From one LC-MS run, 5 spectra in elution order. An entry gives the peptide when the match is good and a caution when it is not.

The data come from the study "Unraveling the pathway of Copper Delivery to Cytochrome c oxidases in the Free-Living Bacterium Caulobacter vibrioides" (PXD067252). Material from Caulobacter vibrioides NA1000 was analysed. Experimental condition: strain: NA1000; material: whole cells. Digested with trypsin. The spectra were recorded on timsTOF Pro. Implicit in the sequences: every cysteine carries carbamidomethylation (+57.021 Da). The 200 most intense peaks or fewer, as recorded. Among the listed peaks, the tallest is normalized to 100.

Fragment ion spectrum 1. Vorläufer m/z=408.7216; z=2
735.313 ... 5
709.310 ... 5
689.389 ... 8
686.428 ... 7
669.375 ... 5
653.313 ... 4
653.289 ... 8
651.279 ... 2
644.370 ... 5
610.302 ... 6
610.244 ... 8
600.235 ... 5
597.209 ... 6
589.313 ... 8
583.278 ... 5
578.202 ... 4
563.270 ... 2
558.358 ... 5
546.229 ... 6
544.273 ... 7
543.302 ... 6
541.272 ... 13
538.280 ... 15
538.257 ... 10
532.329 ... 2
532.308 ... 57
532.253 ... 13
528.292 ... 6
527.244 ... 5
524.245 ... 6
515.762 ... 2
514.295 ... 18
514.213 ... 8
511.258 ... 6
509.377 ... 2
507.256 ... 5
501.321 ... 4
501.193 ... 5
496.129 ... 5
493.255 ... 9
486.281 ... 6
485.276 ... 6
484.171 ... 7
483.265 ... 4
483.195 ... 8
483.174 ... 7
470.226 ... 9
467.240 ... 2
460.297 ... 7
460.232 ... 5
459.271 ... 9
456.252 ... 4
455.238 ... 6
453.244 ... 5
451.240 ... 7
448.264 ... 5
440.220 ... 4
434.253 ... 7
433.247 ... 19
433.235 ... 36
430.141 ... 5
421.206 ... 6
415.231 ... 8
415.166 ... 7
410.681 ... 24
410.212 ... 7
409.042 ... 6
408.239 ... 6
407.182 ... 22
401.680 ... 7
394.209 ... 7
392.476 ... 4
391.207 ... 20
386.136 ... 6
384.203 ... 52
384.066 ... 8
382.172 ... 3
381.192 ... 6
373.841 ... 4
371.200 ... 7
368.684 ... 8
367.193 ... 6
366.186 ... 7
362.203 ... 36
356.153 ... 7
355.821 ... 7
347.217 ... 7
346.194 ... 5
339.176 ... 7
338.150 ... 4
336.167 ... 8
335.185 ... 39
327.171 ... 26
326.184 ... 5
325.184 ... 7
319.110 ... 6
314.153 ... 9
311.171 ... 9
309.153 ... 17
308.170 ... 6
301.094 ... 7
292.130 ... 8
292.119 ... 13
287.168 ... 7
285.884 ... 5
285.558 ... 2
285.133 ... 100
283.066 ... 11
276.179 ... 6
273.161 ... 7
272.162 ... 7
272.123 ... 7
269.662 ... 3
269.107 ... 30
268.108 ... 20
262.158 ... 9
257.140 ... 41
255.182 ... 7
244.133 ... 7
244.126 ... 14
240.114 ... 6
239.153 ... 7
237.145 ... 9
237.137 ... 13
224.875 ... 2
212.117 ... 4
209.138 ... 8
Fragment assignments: 244.126 [y2-17], 257.140 [a2], 272.162 [int(VAT)], 285.133 [b2], 308.170 [int(HVA)], 335.185 [y6^2+], 362.203 [y3], 366.186 [b3-18], 384.203 [b3], 415.231 [y4-18], 433.235 [y4], 455.238 [b4], 514.295 [y5-18], 532.308 [y5], 538.280 [b5-18], 669.375 [y6]
Candidate: FHVATNK
Estimated confidence: 0.80
Alternative assignments: none

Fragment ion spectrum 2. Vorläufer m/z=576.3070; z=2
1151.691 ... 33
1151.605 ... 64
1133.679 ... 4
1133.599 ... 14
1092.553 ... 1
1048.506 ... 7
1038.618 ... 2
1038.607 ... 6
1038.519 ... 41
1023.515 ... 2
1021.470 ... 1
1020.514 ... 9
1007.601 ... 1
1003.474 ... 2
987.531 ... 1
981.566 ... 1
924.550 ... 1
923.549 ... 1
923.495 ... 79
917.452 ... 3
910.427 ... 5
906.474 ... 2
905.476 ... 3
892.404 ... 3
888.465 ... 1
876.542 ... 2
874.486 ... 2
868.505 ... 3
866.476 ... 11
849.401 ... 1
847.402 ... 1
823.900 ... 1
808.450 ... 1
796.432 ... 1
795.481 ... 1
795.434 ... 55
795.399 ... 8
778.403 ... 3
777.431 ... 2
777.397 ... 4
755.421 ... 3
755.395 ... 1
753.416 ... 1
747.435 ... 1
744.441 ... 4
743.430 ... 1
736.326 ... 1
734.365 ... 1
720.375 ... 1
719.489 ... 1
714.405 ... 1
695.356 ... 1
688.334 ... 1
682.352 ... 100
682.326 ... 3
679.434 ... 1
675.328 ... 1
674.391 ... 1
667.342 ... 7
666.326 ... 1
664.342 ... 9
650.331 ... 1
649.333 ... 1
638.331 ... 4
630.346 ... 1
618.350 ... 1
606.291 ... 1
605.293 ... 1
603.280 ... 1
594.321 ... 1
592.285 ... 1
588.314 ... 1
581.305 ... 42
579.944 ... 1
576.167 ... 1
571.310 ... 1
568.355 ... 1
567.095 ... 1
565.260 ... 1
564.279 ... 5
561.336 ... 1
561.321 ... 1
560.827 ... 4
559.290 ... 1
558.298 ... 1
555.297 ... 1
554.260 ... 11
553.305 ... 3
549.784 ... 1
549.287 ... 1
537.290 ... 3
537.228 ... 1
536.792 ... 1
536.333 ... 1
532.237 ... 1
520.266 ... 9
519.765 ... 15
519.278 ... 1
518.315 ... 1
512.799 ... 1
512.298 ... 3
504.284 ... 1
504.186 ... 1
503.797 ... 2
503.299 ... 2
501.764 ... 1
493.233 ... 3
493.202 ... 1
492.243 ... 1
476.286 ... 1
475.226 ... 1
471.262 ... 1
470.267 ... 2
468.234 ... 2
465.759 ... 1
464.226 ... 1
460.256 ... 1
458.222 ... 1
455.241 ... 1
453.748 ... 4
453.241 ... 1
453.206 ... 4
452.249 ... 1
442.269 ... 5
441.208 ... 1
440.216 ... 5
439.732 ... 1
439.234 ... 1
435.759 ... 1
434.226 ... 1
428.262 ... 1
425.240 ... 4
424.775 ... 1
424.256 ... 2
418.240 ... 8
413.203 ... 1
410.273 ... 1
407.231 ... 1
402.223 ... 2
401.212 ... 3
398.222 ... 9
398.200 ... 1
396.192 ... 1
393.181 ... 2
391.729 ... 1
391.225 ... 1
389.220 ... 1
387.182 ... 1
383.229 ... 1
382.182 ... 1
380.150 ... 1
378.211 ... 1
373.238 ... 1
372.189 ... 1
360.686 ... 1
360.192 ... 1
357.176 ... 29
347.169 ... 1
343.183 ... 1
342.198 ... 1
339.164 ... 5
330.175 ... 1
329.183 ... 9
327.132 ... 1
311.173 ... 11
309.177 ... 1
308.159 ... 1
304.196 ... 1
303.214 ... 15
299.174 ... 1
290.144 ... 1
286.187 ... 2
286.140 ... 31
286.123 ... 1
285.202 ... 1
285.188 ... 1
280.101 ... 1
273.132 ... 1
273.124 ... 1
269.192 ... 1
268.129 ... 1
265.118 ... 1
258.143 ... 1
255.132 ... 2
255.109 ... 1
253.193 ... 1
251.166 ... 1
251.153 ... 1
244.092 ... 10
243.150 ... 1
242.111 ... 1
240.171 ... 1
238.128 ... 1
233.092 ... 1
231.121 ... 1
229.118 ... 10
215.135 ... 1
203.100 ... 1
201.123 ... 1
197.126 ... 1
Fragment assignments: 201.123 [a2], 229.118 [b2], 244.092 [int(DGA)], 258.143 [a3], 265.118 [int(TY)], 268.129 [b3-18], 285.202 [y2-18], 286.140 [b3], 286.187 [y2-17], 303.214 [y2], 329.183 [a4], 339.164 [b4-18], 357.176 [b4], 389.220 [y6-18^2+], 398.222 [y6^2+], 401.212 [y3-17], 418.240 [y3], 452.249 [b5-18], 453.241 [y8-18^2+], 493.233 [int(LTYD)], 519.765 [y9^2+], 520.266 [y9^2+ isotope], 564.279 [y4-17], 571.310 [b6], 581.305 [y4], 664.342 [y5-18], 682.352 [y5], 777.431 [y6-18], 795.434 [y6], 796.432 [y6 isotope], 849.401 [b8], 866.476 [y7], 905.476 [y8-18], 906.474 [y8-18 isotope], 923.495 [y8], 1020.514 [y9-18], 1038.519 [y9], 1151.605 [p]
Candidate: IDGALTYDRK
Estimated confidence: 0.99
Alternative assignments: none
Molecular formula: C50H82N14O17; Intensity explained: 66%; Stretches of unproven order: R9-K10

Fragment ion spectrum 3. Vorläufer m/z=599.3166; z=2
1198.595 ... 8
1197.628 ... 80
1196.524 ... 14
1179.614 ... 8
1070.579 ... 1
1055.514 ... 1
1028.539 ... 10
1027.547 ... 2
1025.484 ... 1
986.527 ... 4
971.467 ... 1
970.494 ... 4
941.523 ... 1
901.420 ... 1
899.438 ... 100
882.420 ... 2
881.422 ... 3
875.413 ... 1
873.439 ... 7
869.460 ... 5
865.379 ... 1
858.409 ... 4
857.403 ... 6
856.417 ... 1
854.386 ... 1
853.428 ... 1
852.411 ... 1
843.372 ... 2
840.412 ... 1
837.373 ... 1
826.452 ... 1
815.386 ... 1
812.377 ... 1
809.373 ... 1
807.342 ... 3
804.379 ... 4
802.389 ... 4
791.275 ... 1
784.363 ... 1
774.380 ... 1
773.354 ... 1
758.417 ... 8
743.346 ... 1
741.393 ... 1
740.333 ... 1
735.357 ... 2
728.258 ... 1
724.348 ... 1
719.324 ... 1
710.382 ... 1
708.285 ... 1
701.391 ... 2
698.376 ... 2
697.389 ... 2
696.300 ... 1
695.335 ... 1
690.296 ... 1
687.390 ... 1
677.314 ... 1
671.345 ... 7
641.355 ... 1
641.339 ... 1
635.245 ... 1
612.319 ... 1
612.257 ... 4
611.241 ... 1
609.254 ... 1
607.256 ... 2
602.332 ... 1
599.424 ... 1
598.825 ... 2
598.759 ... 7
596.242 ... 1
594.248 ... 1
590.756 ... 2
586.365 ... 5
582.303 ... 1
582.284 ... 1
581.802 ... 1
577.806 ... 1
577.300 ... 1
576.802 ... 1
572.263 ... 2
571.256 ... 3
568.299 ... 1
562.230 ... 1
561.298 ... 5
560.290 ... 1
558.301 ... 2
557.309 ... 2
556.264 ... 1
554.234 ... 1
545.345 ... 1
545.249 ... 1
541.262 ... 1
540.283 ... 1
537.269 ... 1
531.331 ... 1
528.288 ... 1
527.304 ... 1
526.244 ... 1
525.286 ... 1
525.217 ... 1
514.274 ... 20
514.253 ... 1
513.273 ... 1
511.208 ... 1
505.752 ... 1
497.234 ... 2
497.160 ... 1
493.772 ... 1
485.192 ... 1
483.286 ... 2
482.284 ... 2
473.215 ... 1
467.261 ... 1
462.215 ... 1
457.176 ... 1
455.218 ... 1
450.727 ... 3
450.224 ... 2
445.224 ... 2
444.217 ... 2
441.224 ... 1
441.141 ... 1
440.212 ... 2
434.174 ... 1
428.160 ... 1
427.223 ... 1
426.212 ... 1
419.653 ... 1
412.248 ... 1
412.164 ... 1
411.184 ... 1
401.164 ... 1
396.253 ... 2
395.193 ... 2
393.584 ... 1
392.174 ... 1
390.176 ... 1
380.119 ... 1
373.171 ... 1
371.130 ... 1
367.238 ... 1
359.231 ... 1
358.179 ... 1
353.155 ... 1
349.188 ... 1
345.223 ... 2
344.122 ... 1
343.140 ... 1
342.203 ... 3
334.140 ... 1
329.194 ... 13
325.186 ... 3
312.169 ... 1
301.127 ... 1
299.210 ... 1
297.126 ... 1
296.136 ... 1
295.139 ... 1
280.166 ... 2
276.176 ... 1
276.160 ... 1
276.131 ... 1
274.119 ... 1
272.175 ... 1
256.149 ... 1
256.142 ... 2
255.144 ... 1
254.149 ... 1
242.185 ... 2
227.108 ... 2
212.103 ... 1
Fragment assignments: 212.103 [b2], 325.186 [b3], 440.212 [b4], 497.234 [b5], 586.365 [y5], 594.248 [b6-18], 612.257 [b6], 701.391 [y6], 741.393 [y7-17], 758.417 [y7], 856.417 [y8-17], 873.439 [y8], 986.527 [y9]
Candidate: QT[Dehydrated]IDGDQAVLR
Estimated confidence: 0.40
Alternative assignments: none

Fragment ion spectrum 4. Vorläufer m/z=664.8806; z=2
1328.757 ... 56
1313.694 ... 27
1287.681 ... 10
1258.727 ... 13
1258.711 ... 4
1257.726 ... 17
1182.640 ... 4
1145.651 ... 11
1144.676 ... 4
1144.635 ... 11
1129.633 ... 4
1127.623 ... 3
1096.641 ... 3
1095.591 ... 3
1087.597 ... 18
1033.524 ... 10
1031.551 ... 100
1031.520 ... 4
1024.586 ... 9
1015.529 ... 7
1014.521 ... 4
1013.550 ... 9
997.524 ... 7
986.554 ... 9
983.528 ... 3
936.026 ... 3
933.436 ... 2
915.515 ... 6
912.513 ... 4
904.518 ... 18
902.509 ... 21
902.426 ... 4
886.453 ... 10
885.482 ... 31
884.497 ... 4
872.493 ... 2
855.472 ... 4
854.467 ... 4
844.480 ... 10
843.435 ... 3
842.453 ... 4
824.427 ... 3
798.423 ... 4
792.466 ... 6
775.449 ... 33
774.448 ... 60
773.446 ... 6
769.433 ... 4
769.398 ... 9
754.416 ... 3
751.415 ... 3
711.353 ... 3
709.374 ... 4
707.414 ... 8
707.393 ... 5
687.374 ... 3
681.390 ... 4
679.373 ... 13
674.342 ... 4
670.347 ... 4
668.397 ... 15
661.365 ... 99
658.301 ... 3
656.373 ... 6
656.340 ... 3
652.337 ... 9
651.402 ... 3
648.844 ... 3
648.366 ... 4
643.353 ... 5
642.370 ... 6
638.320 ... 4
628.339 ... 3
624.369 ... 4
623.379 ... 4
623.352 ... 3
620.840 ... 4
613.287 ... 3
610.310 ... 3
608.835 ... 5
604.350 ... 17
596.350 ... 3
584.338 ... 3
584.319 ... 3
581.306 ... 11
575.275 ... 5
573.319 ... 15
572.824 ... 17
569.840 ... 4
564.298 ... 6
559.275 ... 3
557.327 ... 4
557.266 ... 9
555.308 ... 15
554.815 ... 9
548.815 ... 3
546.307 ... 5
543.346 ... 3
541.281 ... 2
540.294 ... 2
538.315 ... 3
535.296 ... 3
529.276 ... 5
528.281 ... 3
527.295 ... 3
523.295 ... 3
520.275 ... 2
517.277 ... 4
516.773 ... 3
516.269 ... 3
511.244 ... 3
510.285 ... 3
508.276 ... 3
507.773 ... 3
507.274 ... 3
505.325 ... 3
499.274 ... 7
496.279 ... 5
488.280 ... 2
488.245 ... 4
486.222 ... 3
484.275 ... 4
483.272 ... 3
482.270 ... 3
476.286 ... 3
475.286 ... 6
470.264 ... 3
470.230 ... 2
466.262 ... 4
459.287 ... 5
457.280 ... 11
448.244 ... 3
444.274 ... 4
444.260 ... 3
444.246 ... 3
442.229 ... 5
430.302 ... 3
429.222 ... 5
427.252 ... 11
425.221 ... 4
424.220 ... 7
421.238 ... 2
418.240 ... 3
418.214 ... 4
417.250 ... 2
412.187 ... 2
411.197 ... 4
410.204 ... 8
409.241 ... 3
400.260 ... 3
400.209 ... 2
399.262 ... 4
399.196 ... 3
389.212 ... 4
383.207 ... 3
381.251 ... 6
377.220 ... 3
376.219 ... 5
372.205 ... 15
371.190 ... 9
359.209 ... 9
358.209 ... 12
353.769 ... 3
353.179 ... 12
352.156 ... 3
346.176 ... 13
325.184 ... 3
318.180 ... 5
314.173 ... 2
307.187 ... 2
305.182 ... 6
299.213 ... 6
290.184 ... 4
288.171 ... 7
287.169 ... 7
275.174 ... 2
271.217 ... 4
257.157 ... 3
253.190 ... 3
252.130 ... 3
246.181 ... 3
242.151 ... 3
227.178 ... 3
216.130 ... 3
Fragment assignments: no assignments
Candidate: unknown

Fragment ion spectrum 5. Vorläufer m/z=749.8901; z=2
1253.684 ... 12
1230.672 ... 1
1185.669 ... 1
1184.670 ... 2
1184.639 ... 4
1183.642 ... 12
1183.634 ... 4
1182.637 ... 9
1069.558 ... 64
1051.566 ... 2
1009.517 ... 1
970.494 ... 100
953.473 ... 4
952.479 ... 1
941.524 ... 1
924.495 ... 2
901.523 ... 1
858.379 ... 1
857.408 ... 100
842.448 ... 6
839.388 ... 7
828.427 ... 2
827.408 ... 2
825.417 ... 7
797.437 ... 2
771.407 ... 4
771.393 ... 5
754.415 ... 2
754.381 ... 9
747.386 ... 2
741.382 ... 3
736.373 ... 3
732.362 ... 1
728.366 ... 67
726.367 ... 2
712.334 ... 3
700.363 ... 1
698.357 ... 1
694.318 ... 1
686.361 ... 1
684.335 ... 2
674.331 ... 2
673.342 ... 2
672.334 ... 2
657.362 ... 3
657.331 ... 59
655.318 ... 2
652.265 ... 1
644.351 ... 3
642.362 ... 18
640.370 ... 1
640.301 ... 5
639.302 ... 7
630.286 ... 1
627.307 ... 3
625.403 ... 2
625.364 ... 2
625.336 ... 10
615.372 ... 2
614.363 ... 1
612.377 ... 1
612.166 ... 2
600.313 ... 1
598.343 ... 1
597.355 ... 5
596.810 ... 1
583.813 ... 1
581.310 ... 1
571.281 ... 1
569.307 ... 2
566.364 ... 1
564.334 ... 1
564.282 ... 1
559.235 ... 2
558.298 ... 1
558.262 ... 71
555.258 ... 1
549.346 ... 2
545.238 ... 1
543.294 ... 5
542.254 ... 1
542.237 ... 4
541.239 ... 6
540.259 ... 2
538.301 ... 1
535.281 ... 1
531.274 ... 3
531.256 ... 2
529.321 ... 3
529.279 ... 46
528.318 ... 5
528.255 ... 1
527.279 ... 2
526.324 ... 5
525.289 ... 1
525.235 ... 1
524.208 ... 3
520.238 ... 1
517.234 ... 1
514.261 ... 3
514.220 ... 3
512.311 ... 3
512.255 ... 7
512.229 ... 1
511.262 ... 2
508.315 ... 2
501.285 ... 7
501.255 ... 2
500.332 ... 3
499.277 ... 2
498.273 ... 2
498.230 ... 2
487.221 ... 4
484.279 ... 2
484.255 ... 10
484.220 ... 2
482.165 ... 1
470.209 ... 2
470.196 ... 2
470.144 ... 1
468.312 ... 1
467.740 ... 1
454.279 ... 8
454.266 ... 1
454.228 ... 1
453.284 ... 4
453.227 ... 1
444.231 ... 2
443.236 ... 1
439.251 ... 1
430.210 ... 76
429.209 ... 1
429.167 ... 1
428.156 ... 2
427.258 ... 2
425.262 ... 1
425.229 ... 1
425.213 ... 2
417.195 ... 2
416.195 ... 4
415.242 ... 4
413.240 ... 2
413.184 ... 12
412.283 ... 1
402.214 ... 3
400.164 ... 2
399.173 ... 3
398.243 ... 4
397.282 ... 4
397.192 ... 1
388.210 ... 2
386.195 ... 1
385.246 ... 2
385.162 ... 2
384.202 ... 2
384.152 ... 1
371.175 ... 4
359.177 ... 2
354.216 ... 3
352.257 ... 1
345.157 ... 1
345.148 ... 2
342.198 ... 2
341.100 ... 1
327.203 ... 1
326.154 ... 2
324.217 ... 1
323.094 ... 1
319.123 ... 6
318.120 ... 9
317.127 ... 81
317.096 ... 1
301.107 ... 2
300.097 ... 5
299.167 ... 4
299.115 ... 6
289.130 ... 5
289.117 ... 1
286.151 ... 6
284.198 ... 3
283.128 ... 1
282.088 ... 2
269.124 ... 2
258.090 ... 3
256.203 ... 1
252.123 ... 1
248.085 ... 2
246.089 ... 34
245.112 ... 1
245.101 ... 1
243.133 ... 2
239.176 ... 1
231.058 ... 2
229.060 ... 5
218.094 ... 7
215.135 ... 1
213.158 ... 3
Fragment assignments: 213.158 [int(LV)], 218.094 [a2], 229.060 [b2-17], 243.133 [int(LE)], 246.089 [b2], 269.124 [y2-17], 284.198 [int(ALV)], 286.151 [y2], 289.130 [a3], 299.115 [b3-18], 300.097 [b3-17], 317.127 [b3], 384.152 [int(ASNE[Dehydrated])], 397.282 [int(ALVL)], 402.214 [a4], 413.184 [b4-17], 413.240 [int(VLEA)], 429.209 [y8^2+], 430.210 [b4], 470.196 [y4-17], 487.221 [y4], 501.285 [a5], 511.262 [b5-18], 512.255 [b5-17], 529.279 [b5], 535.281 [y10^2+], 540.259 [y5-18], 541.239 [y5-17], 558.262 [y5], 625.336 [b6-17], 642.362 [b6], 657.331 [y6], 728.366 [y7], 741.382 [p-17^2+], 754.381 [b7-17], 771.407 [b7], 825.417 [b8-17], 839.388 [y8-18], 842.448 [b8], 857.408 [y8], 924.495 [b9-17], 952.479 [y9-18], 953.473 [y9-17], 970.494 [y9], 1069.558 [y10], 1182.637 [y11], 1183.634 [y11 isotope], 1183.642 [y11 isotope], 1184.639 [y11 2nd isotope], 1253.684 [y12]
Candidate: NMALVLEAVASNE[Dehydrated]R
Estimated confidence: 0.80
Alternative assignments: NMALVLEAVAS[Dehydrated]NER (0.10)